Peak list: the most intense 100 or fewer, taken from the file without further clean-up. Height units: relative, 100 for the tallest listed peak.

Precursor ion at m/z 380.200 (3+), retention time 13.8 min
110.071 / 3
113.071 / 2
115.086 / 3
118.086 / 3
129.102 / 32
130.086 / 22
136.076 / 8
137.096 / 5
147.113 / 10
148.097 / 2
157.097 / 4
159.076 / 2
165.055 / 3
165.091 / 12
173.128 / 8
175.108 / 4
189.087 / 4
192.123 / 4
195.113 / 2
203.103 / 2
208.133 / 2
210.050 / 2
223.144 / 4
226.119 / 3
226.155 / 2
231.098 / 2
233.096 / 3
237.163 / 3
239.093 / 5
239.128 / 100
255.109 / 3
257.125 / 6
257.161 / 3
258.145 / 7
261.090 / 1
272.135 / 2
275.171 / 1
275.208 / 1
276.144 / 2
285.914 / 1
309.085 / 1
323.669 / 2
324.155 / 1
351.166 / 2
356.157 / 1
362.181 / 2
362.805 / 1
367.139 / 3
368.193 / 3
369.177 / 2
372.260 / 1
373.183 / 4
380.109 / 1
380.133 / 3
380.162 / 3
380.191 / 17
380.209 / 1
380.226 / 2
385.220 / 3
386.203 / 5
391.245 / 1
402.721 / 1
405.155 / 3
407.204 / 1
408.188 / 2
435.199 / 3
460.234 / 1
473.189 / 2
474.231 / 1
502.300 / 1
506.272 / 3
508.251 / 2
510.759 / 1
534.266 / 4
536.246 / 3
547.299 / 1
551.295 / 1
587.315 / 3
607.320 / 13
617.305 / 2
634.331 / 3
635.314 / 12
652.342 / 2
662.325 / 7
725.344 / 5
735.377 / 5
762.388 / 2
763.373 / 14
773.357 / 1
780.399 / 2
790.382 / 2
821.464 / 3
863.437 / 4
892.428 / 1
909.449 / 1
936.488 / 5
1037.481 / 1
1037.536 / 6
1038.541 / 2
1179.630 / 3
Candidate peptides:
1. TTDRYVQQK (confidence 99%)
Modified residues: none
Formula: C48H79N15O17
Monoisotopic mass: 1137.5778 Da
Matched intensity: 25%
Bonds covered: 7 of 8
Observed mass: 1137.578 Da
Matched peaks: y1-H2O (129.102); y1-NH3 (130.086); immonium Y (136.076); y1 (147.113); a2 (175.108); b2 (203.103); y2-H2O (257.161); y2-NH3 (258.145); y2 (275.171); y3-H2O (385.220); y3-NH3 (386.203); y6-NH3^2 (402.721); y7-NH3^2 (460.234); b4 (474.231); y4 (502.300); y8-NH3^2 (510.759); y6 (821.464); y7 (936.488); y8 (1037.536); y8 iso1 (1038.541)

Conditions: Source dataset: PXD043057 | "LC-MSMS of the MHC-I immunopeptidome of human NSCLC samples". The sample under study is from Homo sapiens. Recorded for this sample: material: lung tumor tissue; clinical group: non-small cell lung carcinoma; extract: MHC class I immunoprecipitation (W6/32), eluted peptides. Digestion protocol: none (no protease). Source instrument: orbitrap.